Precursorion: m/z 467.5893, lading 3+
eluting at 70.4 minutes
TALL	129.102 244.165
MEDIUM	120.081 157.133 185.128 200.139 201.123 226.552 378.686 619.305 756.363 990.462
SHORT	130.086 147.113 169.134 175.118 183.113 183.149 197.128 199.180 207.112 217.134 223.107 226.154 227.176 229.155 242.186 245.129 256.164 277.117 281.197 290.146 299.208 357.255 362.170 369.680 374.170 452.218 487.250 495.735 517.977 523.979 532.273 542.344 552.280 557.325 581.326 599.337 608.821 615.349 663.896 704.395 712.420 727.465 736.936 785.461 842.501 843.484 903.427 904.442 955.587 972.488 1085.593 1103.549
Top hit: LAIISFHSLEDR (firm)
PTMs: none
Explained intensity: 31%
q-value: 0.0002
Fragment assignments: 157.133 is a2, 120.081 is imm(F), 185.128 is b2, 990.462 is y8, 619.305 is y5, 378.686 is y6++, 756.363 is y6, 552.280 is y9++, 175.118 is y1, 495.735 is y8++, 903.427 is y7, 1103.549 is y9, 290.146 is y2, 532.273 is y4, 452.218 is y7++, 608.821 is y10++, 369.680 is y6-H2O++

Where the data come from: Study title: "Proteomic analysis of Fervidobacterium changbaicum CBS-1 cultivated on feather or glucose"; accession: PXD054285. The origin of the sample is Fervidobacterium changbaicum. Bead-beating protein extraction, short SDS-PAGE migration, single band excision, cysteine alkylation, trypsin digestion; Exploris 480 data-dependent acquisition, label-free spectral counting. Recorded for this sample: strain: CBS-1; genome: CP026721. Proteolytic enzyme: trypsin. The measurements were made on Orbitrap Exploris 480.